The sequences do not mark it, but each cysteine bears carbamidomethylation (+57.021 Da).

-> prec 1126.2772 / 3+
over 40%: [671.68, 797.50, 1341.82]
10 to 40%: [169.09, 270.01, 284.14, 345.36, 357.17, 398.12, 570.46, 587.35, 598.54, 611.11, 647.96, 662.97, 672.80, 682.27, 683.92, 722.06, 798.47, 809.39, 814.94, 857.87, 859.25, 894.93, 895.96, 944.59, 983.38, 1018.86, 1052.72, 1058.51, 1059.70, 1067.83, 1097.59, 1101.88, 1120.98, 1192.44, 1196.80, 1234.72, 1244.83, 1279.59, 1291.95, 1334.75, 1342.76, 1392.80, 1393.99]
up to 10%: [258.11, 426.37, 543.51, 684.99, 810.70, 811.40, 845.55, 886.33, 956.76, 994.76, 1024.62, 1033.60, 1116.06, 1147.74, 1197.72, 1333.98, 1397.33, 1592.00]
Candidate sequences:
#1 AEGVLQIVTREPVGPVAAFTPWNFPINQAVR (confidence 0.99)
PTMs: none
Chemical formula: C156H242N42O42
Calculated mass: 3375.8092 Da
Bonds covered: 17 of 30
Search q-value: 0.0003
Observed mass: 3375.810 Da
Order not shown by the fragments: A1-G3, L5-Q6, T9-E11, P12-V13, G14-A17, P25-I26, N27-Q28, A29-R31
Ion assignments:
258.11	b3
345.36	y3
357.17	b4
570.46	y5-NH3 or a6
587.35	y5
598.54	b6
671.68	y11^2+
722.06	y12^2+
797.50	y7
798.47	y7 iso1
810.70	b8
859.25	b17^2+
894.93	b18^2+
944.59	y8
1018.86	b20^2+
1058.51	y9
1059.70	y9 iso1
1196.80	b11
1197.72	b11 iso1
1244.83	y10
1333.98	y24^2+
1341.82	y11
1342.76	y11 iso1
1392.80	b13

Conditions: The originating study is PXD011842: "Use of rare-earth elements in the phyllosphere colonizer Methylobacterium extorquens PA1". Sample organism: Methylorubrum extorquens PA1. Sample conditions: strain: PA1; material: bacterial cells. Digested with trypsin. Acquisition: HCD on Orbitrap Fusion. The fragment scans are low resolution (about ±0.5 m/z).